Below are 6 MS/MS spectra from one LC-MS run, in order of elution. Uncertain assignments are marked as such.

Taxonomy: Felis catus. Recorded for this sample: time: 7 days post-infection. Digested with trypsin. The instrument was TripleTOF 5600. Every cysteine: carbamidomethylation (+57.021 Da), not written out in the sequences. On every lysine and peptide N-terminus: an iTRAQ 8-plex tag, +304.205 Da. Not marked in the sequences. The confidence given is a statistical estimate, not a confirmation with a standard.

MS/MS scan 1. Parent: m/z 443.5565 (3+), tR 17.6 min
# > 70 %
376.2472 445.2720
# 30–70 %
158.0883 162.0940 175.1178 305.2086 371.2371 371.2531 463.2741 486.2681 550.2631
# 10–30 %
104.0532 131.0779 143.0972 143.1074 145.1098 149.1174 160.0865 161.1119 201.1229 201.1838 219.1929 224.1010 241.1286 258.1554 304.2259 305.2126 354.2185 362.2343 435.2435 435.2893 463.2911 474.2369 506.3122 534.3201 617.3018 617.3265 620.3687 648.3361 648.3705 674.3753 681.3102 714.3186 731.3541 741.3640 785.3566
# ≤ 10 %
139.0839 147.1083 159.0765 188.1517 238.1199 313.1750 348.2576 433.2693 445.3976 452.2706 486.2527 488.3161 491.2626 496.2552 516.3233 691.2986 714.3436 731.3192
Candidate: ASANMDLM(ox)R
Match probability: 99%
Calculated monoisotopic mass: 1327.6531 Da | Mass error: -4.1 ppm
Fragment assignments: immonium M (104.0532) | y1 (175.1178) | y2-CH4SO (258.1554) | tag ion (305.2126) | a1 (348.2576) | y3-CH4SO (371.2371) | b1 (376.2472) | y3 (435.2435) | a2 (435.2893) | b2-H2O (445.2720) | b2 (463.2741) | y4-CH4SO (486.2681) | b3 (534.3201) | y4 (550.2631) | a4 (620.3687) | b4 (648.3705) | y5 (681.3102) | y6-CH4SO (731.3541)

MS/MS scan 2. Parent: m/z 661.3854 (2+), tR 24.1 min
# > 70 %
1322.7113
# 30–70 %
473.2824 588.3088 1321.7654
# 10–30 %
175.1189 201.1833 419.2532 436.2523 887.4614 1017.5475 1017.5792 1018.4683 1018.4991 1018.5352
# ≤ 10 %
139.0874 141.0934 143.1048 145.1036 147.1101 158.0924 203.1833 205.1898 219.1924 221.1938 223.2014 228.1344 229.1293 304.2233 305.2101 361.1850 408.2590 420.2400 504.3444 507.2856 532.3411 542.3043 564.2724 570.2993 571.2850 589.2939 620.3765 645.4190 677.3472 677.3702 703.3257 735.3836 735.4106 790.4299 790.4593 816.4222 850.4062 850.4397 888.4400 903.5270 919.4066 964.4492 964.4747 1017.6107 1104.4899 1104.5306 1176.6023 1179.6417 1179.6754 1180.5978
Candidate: NILISSAGSR
Match probability: 90%
Calculated monoisotopic mass: 1320.7668 Da | Mass error: -8.0 ppm
Fragment assignments: y1-NH3 (158.0924) | y1 (175.1189) | tag ion (305.2101) | b1 (419.2532) | a2 (504.3444) | b2 (532.3411) | y6 (564.2724) | b3 (645.4190) | y7 (677.3472) | y8 (790.4299) | y9 (903.5270) | precursor (1321.7654)

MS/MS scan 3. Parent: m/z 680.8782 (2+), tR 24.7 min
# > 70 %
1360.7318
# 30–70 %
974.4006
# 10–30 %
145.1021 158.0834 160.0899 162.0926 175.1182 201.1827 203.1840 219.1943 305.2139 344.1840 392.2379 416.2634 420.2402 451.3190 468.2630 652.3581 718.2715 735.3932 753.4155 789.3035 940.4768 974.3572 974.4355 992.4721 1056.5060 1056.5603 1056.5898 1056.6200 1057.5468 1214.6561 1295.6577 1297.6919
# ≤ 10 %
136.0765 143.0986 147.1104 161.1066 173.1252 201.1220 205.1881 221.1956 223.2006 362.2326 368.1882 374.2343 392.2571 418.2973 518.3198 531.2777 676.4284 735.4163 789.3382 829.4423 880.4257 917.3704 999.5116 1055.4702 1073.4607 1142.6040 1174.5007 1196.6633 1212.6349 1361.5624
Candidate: GTYGIVYAGR
Match probability: 45%
Not ruled out: GTYGLVYAGR, 45%
Leucine and isoleucine cannot be told apart here.
Fragment assignments for the leading candidate: immonium Y (136.0765) | y1 (175.1182) | tag ion (305.2139) | b1 (362.2326) | y7 (735.4163) | y9 (999.5116)

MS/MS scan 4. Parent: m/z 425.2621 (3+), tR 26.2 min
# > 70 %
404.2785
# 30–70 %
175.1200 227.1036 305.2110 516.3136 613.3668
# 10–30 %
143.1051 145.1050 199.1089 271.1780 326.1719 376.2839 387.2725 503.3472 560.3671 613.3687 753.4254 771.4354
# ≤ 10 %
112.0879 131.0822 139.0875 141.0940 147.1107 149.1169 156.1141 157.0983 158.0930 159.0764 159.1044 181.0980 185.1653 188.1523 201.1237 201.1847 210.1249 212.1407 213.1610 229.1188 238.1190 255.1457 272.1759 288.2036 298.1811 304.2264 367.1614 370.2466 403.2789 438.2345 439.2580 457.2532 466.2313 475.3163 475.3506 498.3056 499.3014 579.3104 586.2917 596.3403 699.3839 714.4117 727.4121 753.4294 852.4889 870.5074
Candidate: VVGTPEVLR
Match probability: 99%
Calculated monoisotopic mass: 1272.7708 Da | Mass error: -5.0 ppm
Fragment assignments: immonium R-NH3 (112.0879) | int GT-CO (131.0822) | int VG (157.0983) | y1-NH3 (158.0930) | int GT (159.0764) | y1 (175.1200) | int TP-H2O (181.0980) | int VL-CO (185.1653) | int TP (199.1089) | int EV-CO (201.1237) | int VL (213.1610) | int PE (227.1036) | int EV (229.1188) | y2-NH3 (271.1780) | y2 (288.2036) | y5-H2O^2 (298.1811) | tag ion (305.2110) | int PEV (326.1719) | y3-NH3 (370.2466) | a1 (376.2839) | y3 (387.2725) | b1 (404.2785) | int PEVL (439.2580) | a2 (475.3506) | y4-H2O (498.3056) | b2 (503.3472) | y4 (516.3136) | b3 (560.3671) | y5-NH3 (596.3403) | y5 (613.3668) | y6 (714.4117) | y7-H2O (753.4254) | y7 (771.4354) | y8-H2O (852.4889) | y8 (870.5074)

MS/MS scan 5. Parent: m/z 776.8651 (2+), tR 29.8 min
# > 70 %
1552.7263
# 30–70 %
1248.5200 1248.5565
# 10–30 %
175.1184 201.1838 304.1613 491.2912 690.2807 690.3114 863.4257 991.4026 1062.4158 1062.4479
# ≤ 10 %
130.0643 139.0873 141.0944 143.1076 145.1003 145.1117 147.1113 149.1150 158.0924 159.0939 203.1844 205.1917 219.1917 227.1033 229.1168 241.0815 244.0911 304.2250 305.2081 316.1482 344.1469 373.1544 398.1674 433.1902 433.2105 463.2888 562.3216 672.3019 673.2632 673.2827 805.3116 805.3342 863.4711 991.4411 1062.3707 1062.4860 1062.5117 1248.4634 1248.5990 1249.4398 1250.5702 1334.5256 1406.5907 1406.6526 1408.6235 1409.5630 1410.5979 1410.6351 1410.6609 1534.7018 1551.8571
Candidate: WAWDQEEER
Match probability: 99%
Calculated monoisotopic mass: 1551.7261 Da | Mass error: -6.7 ppm
Fragment assignments: y1-NH3 (158.0924) | immonium W (159.0939) | y1 (175.1184) | y2 (304.1613) | y3 (433.2105) | a1 (463.2888) | b1 (491.2912) | b2 (562.3216) | y5-H2O (672.3019) | y5-NH3 (673.2827) | y5 (690.3114) | y6 (805.3342) | b4 (863.4257) | y7 (991.4026) | y8 (1062.4479) | precursor (1552.7263)

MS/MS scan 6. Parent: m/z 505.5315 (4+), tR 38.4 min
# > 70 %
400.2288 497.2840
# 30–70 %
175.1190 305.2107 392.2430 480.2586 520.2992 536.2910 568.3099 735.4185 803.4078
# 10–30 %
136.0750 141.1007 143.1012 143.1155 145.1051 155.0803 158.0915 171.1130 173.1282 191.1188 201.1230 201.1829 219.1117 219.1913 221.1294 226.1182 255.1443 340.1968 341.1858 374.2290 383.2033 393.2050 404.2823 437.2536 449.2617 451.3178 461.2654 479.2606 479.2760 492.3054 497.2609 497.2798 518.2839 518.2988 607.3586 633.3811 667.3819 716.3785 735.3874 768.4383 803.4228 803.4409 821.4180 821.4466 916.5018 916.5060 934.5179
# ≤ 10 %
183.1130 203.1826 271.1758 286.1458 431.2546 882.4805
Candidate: SSGPTSLFAVTVAPPGAR
Match probability: 99%
Calculated monoisotopic mass: 2018.1103 Da | Mass error: -6.7 ppm
Fragment assignments: int AV-CO (143.1155) | int GP (155.0803) | y1-NH3 (158.0915) | int AV (171.1130) | int SL-CO (173.1282) | y1 (175.1190) | int SL-H2O (183.1130) | int FA-CO (191.1188) | int SL (201.1230) | int FA (219.1117) | int PGA (226.1182) | y3-NH3 (286.1458) | tag ion (305.2107) | y4-NH3 (383.2033) | b1 (392.2430) | y4 (400.2288) | b2-H2O (461.2654) | b2 (479.2760) | y5-NH3 (480.2586) | y5 (497.2840) | b3-H2O (518.2839) | b3 (536.2910) | y6 (568.3099) | y7 (667.3819) | b5-H2O (716.3785) | y8 (768.4383) | b6-H2O (803.4228) | b6 (821.4180) | b7-H2O (916.5060) | b7 (934.5179)